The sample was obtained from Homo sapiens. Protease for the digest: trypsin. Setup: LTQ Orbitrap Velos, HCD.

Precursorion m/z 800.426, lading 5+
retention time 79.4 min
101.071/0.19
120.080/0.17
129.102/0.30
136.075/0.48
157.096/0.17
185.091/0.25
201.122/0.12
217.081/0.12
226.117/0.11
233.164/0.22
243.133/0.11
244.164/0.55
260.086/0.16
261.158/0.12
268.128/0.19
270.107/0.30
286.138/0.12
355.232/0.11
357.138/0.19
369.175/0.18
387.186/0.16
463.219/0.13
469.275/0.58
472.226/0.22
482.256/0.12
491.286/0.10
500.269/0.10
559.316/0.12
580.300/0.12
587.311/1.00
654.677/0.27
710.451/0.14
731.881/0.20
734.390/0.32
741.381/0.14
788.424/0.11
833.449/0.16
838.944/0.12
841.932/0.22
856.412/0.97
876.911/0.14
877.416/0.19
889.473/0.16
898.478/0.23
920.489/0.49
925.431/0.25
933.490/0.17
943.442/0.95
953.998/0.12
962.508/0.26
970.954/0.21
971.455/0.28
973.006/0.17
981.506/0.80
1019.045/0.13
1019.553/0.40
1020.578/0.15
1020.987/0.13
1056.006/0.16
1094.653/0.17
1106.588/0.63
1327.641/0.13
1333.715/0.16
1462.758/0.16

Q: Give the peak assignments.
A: Q immonium at 101.071 | y1-H2O at 129.102 | SP-CO internal at 157.096 | SP internal at 185.091 | TV internal at 201.122 | ES internal at 217.081 | QP internal at 226.117 | IE internal at 243.133 | y2 at 244.164 | GDS internal at 260.086 | STP-H2O internal at 268.128 | PGD internal at 270.107 | STP internal at 286.138 | LLQ internal at 355.232 | PGDS internal at 357.138 | PSTT internal at 387.186 | b9-H2O++ at 463.219 | y4 at 469.275 | b9++ at 472.226 | PSTTI internal at 500.269 | a5 at 559.316 | y5-NH3 at 580.300 | b5 at 587.311 | y18+++ at 654.677 | y13++ at 731.881 | y6 at 734.390 | b7 at 741.381 | y14++ at 788.424 | y15++ at 838.944 | b16++ at 841.932 | b8 at 856.412 | y16++ at 889.473 | b17++ at 898.478 | y8 at 920.489 | b9-H2O at 925.431 | b9 at 943.442 | b18-NH3++ at 953.998 | b18++ at 962.508 | y18-NH3++ at 973.006 | y18++ at 981.506 | b19++ at 1019.045 | y9 at 1019.553 | y10 at 1106.588 | b13 at 1327.641 | y12 at 1333.715 | y13 at 1462.758

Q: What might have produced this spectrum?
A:
- LRESTPGDSPSTVNKLLQLPSTTIENISVSVHQPQPK (0.99)

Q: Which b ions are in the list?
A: b5, b7, b8, b9, b13, b16, b17, b18 and b19.

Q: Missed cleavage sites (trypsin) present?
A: Count: 2. Location: after R2 and K15.

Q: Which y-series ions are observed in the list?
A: y2, y4, y6, y8, y9, y10, y12, y13, y14, y15, y16 and y18.